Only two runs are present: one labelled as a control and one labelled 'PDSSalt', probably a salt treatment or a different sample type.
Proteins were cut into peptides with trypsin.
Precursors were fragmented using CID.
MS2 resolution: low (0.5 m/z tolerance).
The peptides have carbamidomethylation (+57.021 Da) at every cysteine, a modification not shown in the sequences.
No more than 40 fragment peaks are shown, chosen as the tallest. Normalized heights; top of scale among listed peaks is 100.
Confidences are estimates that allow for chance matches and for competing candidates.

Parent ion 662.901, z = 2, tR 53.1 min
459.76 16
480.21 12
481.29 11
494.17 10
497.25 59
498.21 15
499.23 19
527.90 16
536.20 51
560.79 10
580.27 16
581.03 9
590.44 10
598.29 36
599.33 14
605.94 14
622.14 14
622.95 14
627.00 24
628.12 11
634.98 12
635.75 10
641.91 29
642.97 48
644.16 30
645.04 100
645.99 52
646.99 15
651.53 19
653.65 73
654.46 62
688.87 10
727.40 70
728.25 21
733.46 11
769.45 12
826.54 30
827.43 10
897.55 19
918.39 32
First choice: ALAATAVPAIVTAR
How sure: 75%
Annotation:
m/z 499.23: b6
m/z 580.27: b7-H2O
m/z 598.29: b7
m/z 599.33: b7 13C
m/z 653.65: precursor-H2O++
m/z 727.40: y7
m/z 728.25: y7 13C
m/z 826.54: y8
m/z 827.43: y8 13C
m/z 897.55: y9